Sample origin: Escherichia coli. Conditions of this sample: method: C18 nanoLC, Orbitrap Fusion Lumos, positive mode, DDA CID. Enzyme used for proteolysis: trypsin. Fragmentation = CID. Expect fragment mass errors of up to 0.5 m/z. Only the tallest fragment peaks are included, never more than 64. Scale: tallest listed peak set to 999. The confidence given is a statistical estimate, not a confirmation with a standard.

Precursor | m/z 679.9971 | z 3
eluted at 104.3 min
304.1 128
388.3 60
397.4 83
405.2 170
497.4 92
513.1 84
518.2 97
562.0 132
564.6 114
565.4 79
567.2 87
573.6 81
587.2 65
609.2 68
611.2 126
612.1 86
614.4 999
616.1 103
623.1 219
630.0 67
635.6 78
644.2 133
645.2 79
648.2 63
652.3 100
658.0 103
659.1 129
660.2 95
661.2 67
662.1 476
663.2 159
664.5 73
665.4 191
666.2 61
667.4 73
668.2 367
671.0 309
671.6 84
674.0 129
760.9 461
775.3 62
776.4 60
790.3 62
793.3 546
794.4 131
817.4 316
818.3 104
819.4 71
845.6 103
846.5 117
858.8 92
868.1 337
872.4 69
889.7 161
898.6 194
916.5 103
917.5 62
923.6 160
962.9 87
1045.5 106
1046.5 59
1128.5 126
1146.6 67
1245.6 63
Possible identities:
1) IEGGEW(+31.99)LVETVQM(+15.99)LTER, 0.75
2) anything else, 0.25
Fragment ions: 304.1 -> y_2, 405.2 -> y_3, 518.2 -> y_4, 665.4 -> y_5, 793.3 -> y_6, 397.4 -> y_6(2+), 497.4 -> y_8(2+), 562.0 -> y_9(2+), 611.2 -> y_10(2+), 668.2 -> y_11(2+), 898.6 -> y_15(2+), 962.9 -> y_16(2+), 916.5 -> b_8, 1045.5 -> b_9, 1146.6 -> b_10, 573.6 -> b_10(2+), 1245.6 -> b_11, 760.9 -> b_13(2+), 868.1 -> b_15(2+), 775.3 -> y_6-18, 1128.5 -> b_10-18, 614.4 -> b_11-18(2+), 923.6 -> b_16-18(2+), 817.4 -> b_7 or b_14(2+), 674.0 -> parent-18(3+), 666.2 -> y_5 13C, 794.4 -> y_6 13C, 917.5 -> b_8 13C, 1046.5 -> b_9 13C